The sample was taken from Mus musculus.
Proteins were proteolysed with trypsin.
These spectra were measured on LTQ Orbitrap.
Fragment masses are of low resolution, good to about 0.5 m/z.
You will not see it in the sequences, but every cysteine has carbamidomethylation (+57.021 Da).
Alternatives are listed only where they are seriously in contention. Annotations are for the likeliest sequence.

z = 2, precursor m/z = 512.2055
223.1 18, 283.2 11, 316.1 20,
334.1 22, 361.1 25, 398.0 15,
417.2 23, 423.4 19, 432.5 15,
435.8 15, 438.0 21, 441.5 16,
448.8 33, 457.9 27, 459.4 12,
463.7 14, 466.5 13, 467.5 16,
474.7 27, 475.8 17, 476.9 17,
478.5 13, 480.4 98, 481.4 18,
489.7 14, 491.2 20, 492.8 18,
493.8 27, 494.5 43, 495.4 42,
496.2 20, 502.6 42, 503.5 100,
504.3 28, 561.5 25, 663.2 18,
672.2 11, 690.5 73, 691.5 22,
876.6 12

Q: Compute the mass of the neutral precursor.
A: The calculation (m/z − 1.00728) × 2 returns 1022.396 Da.

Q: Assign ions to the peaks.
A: y3 +GER 361.1 | y6 +EAE 690.5 | b3 +M[Oxidation]GE 334.1 | b6 +EAE 663.2 | b3-H2O 316.1 | precursor-H2O²⁺ 503.5 | y6 M+1 691.5

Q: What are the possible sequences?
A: {"M[Oxidation]GEEAEGER": 0.98}